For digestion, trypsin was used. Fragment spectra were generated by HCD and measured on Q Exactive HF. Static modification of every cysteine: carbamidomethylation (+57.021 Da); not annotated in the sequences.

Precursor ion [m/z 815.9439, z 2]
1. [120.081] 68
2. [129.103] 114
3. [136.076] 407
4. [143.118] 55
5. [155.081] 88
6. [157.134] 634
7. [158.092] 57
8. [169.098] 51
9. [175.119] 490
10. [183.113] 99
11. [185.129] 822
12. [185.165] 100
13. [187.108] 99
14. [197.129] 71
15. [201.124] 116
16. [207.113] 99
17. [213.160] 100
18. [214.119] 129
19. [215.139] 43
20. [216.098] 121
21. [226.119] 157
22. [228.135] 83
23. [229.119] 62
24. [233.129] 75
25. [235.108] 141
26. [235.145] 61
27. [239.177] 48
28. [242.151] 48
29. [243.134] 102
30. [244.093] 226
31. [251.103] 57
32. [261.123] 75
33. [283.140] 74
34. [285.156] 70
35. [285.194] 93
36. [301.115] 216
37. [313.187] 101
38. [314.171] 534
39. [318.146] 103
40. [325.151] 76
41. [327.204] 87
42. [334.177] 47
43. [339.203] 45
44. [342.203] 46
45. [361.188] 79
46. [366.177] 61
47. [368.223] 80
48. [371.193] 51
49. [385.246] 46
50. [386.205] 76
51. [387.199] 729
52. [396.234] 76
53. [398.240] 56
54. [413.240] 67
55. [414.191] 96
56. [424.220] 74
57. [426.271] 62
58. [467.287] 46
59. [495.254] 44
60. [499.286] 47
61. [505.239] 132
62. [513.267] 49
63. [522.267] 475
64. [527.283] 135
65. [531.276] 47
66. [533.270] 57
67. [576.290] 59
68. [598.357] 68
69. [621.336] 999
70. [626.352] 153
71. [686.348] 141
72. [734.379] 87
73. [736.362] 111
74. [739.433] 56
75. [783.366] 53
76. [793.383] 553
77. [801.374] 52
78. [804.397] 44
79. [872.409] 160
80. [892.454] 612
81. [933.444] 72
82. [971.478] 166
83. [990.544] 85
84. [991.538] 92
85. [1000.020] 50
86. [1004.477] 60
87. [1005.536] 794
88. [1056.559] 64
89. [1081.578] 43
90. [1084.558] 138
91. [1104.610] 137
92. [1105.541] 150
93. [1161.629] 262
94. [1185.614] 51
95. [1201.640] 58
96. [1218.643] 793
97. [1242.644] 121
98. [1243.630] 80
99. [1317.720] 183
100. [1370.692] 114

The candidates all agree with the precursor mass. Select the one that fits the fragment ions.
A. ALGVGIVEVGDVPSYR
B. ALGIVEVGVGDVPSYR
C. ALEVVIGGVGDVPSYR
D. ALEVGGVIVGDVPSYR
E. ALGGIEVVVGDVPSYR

D - ALEVGGVIVGDVPSYR.

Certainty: confident
Matched peaks: 175.119 y1; 522.267 y4; 621.336 y5; 736.362 y6; 793.383 y7; 892.454 y8; 1005.536 y9; 1104.610 y10; 1161.629 y11; 1218.643 y12; 1317.720 y13; 185.129 b2; 314.171 b3; 413.240 b4; 527.283 b6; 626.352 b7; 739.433 b8; 158.092 y1-NH3; 505.239 y4-NH3; 157.134 a2; 385.246 a4; 499.286 a6; 598.357 a7; 185.165 int. VI-CO; 197.129 int. VP; 201.124 int. EV-CO; 213.160 int. VI; 214.119 int. VGG; 215.139 int. LE-CO; 229.119 int. EV; 243.134 int. LE; 251.103 int. SY; 313.187 int. VGGV; 327.204 int. GGVI; 342.203 int. LEV; 371.193 int. VGDV; 136.076 imm(Y)